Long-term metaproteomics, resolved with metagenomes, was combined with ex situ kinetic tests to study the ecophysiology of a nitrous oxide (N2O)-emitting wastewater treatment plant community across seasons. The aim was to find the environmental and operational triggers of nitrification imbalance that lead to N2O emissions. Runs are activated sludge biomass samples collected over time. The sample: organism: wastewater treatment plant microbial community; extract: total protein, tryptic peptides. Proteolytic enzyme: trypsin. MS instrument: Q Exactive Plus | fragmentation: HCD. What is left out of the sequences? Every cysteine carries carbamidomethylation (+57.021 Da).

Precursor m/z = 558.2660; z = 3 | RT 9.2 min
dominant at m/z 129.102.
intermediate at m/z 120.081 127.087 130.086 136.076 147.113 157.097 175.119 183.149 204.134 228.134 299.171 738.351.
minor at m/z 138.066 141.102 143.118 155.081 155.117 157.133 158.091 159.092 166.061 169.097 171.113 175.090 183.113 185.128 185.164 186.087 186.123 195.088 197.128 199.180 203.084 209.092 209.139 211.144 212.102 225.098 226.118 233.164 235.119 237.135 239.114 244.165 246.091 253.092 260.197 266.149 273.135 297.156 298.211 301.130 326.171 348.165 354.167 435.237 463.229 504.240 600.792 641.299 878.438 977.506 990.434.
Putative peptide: GVAMNPIDHPHGGGEGK (prob. 99%)
Modifications: none
Formula: C70H109N23O23S
Order not shown by the fragments: G1-V2, M4-N5, P6-I7, D8-H9, G12-E15
Assignments:
147.113	y(1)
204.134	y(2)
504.240	y(6)
641.299	y(7)
738.351	y(8)
990.434	y(10)
600.792	y(12)²⁺
157.097	b(2)
228.134	b(3)
130.086	y(1)-NH3
186.123	y(2)-H2O
129.102	a(2)
143.118	internal VA-CO
171.113	internal VA
175.090	internal AM-CO
183.149	internal PI-CO
195.088	internal HG
203.084	internal AM
211.144	internal PI
212.102	internal NP
225.098	internal DH-CO
235.119	internal HP
246.091	internal MN
253.092	internal DH
326.171	internal PID
463.229	internal PIDH